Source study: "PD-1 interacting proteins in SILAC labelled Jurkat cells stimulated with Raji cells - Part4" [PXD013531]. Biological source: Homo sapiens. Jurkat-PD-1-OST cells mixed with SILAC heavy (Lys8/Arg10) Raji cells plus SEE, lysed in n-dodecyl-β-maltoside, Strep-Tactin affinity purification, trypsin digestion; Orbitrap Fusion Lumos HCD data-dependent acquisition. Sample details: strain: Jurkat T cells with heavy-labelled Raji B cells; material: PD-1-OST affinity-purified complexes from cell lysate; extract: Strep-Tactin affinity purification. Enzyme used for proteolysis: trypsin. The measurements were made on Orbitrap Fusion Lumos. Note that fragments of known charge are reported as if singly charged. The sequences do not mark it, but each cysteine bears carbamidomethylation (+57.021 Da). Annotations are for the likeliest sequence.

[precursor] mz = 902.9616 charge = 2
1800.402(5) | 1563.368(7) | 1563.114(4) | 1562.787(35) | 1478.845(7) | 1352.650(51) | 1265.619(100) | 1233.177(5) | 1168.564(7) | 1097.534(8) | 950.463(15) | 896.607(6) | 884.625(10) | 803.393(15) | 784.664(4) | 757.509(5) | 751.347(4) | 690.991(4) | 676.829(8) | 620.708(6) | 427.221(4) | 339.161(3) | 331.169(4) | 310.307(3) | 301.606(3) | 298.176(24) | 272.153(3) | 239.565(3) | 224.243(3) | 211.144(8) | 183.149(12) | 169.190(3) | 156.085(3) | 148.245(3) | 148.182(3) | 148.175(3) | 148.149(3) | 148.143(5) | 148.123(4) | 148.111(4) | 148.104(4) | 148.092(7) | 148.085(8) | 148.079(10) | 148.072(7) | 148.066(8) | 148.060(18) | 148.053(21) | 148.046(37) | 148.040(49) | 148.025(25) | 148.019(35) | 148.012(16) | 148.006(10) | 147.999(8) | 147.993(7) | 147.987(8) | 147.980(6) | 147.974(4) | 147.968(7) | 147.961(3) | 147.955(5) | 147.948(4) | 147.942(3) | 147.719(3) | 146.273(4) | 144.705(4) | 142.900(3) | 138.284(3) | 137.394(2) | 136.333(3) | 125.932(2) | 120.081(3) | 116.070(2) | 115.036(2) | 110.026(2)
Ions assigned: 803.393 y7; 950.463 y8; 1097.534 y9; 1168.564 y10; 1265.619 y11; 1352.650 y12; 676.829 y12²⁺; 1562.787 y14; 298.176 PLS internal; 120.081 imm(F)
Proposed peptide: ELPLSPAFFGEDGIFR[Label:13C(6)15N(4)]
Match probability: 0.90
Mods: a heavy SILAC label on R16
Monoisotopic mass: 1803.9071 Da
Cleavages seen: 7 of 15
Protein match: Pre-B-cell leukemia transcription factor-interacting protein 1 (PBXIP1, Q96AQ6)
Residues: 635-650
Measured neutral mass: 1803.909 Da
Residues whose order the peaks leave open: E1-L2, P3-L4, G10-R16